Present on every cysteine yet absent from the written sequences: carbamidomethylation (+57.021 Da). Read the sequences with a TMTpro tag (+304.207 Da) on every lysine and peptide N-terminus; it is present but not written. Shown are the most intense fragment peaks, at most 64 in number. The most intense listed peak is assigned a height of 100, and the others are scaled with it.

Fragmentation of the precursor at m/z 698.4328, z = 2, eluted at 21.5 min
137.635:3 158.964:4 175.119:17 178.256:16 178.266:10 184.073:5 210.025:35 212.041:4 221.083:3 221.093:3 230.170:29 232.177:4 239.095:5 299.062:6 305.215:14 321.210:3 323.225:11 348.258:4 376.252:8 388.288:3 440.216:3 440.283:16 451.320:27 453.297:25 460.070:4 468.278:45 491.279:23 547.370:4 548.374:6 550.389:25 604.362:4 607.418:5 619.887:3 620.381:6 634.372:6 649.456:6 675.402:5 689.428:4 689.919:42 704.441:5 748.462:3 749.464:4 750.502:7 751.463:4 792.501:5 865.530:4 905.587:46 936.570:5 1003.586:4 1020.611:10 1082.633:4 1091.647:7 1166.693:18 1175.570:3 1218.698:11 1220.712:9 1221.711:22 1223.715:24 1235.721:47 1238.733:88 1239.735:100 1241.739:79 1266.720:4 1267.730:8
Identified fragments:
905.587  y5
689.919  p-NH3^2
453.297  y5^2
491.279  b2
175.119  y1
305.215  intact tag
1020.611  y6
376.252  b1
675.402  b4
607.418  y2
704.441  y3-NH3
792.501  y4
604.362  b3
348.258  a1
689.428  p-H2O^2
1003.586  y6-NH3
Rank 1: ADLANKR - 0.99
Formula: C48[13C]14H108N14[15N]4O17
Theoretical neutral mass: 1394.8491 Da
Mass error: +1.4 ppm
Share of listed intensity explained: 23%
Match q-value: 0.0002

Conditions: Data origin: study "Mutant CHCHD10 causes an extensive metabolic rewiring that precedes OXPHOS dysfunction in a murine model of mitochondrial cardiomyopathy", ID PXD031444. Material from Mus musculus was analysed. Sample conditions: material: heart. The digest was prepared with trypsin. Instrument: Orbitrap Fusion Lumos (fragmentation by HCD).